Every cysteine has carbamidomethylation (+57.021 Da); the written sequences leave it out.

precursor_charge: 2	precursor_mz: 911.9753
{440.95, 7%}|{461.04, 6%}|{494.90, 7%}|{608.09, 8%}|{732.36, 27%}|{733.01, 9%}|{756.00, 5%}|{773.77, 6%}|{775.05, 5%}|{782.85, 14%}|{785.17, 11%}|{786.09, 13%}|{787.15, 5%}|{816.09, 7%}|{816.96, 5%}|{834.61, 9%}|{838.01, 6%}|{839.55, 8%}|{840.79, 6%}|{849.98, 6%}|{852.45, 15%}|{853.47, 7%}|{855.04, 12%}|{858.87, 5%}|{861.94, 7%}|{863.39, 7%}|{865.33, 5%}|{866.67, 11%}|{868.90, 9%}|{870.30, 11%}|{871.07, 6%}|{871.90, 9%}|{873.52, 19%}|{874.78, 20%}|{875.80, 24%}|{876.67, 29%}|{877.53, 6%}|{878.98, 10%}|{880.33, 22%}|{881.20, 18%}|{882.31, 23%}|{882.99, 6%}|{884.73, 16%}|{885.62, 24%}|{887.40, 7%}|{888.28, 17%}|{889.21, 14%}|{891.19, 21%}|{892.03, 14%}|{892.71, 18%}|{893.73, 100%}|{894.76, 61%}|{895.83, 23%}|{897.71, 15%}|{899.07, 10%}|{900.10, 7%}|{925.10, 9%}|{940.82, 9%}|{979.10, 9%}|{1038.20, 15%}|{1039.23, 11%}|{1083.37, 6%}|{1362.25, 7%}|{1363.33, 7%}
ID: [Gln->pyro-Glu]-QFTPTQVLGM[Oxidation]LFSNLK
Confidence: very likely
Chemical formula: C84H131N19O24S
Calculated mass: 1821.9335 Da
Error: +1.4 ppm
Bonds covered: 3 of 15
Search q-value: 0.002
Measured neutral mass: 1821.936 Da
Stretches of unproven order: Q1-F2, P4-V7, L8-K16
Identified fragments: y13²⁺ (732.36); y14²⁺ (782.85); b7 (785.17); b8-H2O (880.33)

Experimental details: Protease used: trypsin. Fragmentation was carried out by CID. Fragment masses are of low resolution, good to about 0.5 m/z.